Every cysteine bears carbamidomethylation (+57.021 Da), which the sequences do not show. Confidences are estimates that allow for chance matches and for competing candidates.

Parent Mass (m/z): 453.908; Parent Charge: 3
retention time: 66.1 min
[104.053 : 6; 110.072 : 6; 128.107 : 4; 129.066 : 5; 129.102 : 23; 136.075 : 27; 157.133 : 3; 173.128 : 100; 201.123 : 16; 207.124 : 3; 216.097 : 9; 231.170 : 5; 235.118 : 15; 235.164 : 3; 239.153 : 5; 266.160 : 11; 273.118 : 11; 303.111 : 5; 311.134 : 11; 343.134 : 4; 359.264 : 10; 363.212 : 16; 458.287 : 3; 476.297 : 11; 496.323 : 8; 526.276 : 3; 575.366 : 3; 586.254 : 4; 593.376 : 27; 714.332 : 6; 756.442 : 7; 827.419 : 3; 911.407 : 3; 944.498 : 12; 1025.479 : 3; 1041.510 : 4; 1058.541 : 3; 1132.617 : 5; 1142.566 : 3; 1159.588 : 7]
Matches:
#1 SLTNGMYPHKLV (prob. 0.99)
Molecular formula: C61H98N16O17S
Calculated monoisotopic mass: 1358.7017 Da
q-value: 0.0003
Protein match: Large ribosomal subunit protein eL6 (Rpl6, P47911)
Protein positions: 284-295
Species: Mus musculus
Precursor neutral mass: 1358.702 Da
Explained peaks:
[104.053 : 6 imm M; 110.072 : 6 imm H; 128.107 : 4 unassigned; 129.066 : 5 unassigned; 129.102 : 23 unassigned; 136.075 : 27 imm Y; 157.133 : 3 unassigned; 173.128 : 100 a2; 201.123 : 16 b2; 207.124 : 3 PH-CO internal; 216.097 : 9 TN internal; 231.170 : 5 y2; 235.118 : 15 PH internal; 235.164 : 3 unassigned; 239.153 : 5 unassigned; 266.160 : 11 HK internal; 273.118 : 11 TNG internal; 303.111 : 5 NGM internal; 311.134 : 11 unassigned; 343.134 : 4 unassigned; 359.264 : 10 y3; 363.212 : 16 PHK internal; 458.287 : 3 unassigned; 476.297 : 11 PHKL internal; 496.323 : 8 y4; 526.276 : 3 YPHK internal; 575.366 : 3 unassigned; 586.254 : 4 unassigned; 593.376 : 27 y5; 714.332 : 6 unassigned; 756.442 : 7 y6; 827.419 : 3 unassigned; 911.407 : 3 unassigned; 944.498 : 12 y8; 1025.479 : 3 unassigned; 1041.510 : 4 y9-NH3; 1058.541 : 3 y9; 1132.617 : 5 unassigned; 1142.566 : 3 y10-NH3; 1159.588 : 7 y10]

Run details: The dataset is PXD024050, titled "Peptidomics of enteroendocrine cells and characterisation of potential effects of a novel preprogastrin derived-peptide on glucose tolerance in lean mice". The sample analysed here came from Mus musculus. Protease: none. Instrument of acquisition: Q Exactive.